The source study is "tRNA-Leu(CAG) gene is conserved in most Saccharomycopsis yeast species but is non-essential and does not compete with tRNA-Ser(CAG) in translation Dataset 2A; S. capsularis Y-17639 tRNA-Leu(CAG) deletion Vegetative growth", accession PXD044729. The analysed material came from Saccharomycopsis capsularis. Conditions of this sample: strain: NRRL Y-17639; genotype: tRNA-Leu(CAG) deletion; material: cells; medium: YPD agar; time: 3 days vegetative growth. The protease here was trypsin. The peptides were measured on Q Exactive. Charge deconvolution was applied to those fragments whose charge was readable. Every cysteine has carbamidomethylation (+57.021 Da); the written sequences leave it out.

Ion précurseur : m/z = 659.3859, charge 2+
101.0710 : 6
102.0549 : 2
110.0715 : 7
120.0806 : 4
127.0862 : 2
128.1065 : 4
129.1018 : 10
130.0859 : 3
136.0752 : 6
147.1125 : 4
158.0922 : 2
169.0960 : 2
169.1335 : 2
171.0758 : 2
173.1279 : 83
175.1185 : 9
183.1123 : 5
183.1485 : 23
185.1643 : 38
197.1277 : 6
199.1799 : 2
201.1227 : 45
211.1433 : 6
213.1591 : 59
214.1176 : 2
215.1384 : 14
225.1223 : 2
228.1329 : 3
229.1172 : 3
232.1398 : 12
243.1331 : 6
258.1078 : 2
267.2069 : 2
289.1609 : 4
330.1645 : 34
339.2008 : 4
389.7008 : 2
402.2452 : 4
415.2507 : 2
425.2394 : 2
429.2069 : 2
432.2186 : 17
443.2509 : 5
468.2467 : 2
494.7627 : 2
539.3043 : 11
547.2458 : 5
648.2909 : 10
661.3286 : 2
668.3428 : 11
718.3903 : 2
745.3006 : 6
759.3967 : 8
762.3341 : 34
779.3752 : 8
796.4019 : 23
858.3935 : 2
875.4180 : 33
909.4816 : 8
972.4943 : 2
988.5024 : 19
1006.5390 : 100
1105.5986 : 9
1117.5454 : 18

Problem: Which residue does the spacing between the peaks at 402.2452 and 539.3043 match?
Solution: The spacing comes out at 137.0591. That corresponds to histidine (H), residue mass 137.0589.

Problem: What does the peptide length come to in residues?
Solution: It contains 11 residues.

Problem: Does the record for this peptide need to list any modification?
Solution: The answer is no.

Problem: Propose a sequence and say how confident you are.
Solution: {"VLVPIQEHINR": "99%"}

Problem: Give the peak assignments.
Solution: 1006.5390 [y8], 213.1591 [b2], 185.1643 [a2], 796.4019 [y6], 668.3428 [y5], 539.3043 [y4], 175.1185 [y1], 1105.5986 [y9], 909.4816 [y7], 779.3752 [y6-NH3], 110.0715 [imm H], 101.0710 [imm Q], 402.2452 [y3], 339.2008 [internal PIQ], 289.1609 [y2], 468.2467 [internal PIQE], 102.0549 [imm E], 158.0922 [y1-NH3], 494.7627 [y8-H2O(2+)], 389.7008 [y6-H2O(2+)], 718.3903 [internal PIQEHI]

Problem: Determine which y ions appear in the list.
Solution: y1, y2, y3, y4, y5, y6, y7, y8 and y9.